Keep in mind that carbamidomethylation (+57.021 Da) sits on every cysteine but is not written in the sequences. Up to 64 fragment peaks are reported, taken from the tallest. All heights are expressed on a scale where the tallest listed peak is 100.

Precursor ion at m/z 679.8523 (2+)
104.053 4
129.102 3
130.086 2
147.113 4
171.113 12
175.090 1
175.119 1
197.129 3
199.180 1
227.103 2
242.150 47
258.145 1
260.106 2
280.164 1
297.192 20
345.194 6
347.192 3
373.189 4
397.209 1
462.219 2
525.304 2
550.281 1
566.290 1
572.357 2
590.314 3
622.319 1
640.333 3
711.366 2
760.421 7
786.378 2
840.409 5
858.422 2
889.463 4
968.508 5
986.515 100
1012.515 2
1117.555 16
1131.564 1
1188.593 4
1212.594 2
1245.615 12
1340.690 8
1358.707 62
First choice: LGAMPEGLKDAEK (confidence 0.99)
PTMs: none | Formula: C58H99N15O20S | Calculated mass: 1357.6912 Da | Precursor mass error: -0.8 ppm | Matched intensity: 86% | Precursor neutral mass: 1357.690 Da | Order taken from the database: G7-L8, A11-E12
Fragment annotation: 147.113 y1; 347.192 y3; 462.219 y4; 590.314 y5; 760.421 y7; 889.463 y8; 986.515 y9; 1117.555 y10; 1188.593 y11; 1245.615 y12; 171.113 b2; 242.150 b3; 373.189 b4; 1012.515 b10; 1212.594 b12; 129.102 y1-H2O; 130.086 y1-NH3; 258.145 y2-H2O; 968.508 y9-H2O; 550.281 y10-H2O²⁺; 345.194 a4; 1358.707 prec; 227.103 int PE; 260.106 int GAM; 397.209 int PEGL; 525.304 int PEGLK; 640.333 int PEGLKD; 104.053 imm. M

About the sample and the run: The sample originates from Arabidopsis thaliana. Proximity labeling (TurboID) was used to identify proteins near the glutaredoxin-like protein ROXY9/CEPD in Arabidopsis roots, to understand how CEPDs activate nitrogen starvation response genes through TGA1/TGA4 transcription factors. Roots from UBQ10:HA2-TurboID-ROXY9 lines (cepd quadruple mutant background) and a UBQ10:HA2-TurboID control line, grown under full-nutrition or full-to-low nitrogen transfer regimes, were biotin-labeled in 4 independent experiments. Conditions of this sample: strain: Col-0; material: root; treatment: biotin 150 µM, 1 h; extract: streptavidin pull-down of biotinylated proteins. Digestion: trypsin. The mass spectrometer used for acquisition was Q Exactive HF. These are deconvoluted peaks, so an ion of higher charge, the precursor included, can appear at its 1+ m/z.